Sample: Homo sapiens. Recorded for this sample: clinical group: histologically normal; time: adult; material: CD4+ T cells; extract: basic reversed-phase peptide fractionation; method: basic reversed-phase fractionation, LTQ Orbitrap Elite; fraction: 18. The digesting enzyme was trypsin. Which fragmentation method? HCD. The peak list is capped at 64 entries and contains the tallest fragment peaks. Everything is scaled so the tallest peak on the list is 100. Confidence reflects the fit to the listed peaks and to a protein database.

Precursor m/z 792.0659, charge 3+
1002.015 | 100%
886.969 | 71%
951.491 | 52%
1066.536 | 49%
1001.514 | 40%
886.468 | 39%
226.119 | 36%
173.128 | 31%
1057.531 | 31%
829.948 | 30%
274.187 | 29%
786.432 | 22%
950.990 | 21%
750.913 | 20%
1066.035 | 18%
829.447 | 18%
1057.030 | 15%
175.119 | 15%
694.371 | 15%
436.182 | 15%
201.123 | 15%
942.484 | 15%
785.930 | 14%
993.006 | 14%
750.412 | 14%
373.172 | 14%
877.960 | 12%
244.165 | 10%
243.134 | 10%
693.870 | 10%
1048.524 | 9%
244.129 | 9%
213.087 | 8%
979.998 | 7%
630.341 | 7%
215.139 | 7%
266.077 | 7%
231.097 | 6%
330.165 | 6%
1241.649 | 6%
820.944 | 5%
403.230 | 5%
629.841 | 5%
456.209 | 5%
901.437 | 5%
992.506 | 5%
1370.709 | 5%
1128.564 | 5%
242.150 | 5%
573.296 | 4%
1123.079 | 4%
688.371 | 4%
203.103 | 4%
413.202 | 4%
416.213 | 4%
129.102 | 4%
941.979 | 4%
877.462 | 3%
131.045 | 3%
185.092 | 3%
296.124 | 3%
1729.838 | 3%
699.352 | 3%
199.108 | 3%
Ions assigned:
y1 175.119
y2 274.187
y3 403.230
y5 688.371
y9^2 573.296
y10^2 629.841
y11^2 693.870
y12^2 750.412
y13^2 785.930
y14^2 829.447
y15^2 886.468
y16^2 950.990
y17^2 1001.514
y18^2 1066.035
b1 131.045
b2 244.129
b3 373.172
y7-17 901.437
y9-17 1128.564
y10-17 1241.649
y15-18^2 877.462
y15-17^2 877.960
y16-18^2 941.979
y16-17^2 942.484
y17-18^2 992.506
y17-17^2 993.006
y18-18^2 1057.030
y18-17^2 1057.531
b2-18 226.119
b4-18 456.209
VT-28 internal 173.128
VT internal 201.123
ET-28 internal 203.103
ET-18 internal 213.087
LE-28 internal 215.139
ET internal 231.097
LQ internal 242.150
LE internal 243.134
VTE internal 330.165
y10^2 iso1 630.341
y11^2 iso1 694.371
y12^2 iso1 750.913
y13^2 iso1 786.432
y14^2 iso1 829.948
y15^2 iso1 886.969
Proposed peptides:
1. [Carbamyl]-SLETENSALQLQVTEREEVR	99%
Modifications: carbamylation on the N-terminus; Mass error: -0.6 ppm; Backbone bonds with an ion: 15 of 19; Organism: Homo sapiens; Order taken from the database: Q12-E15, R16-E17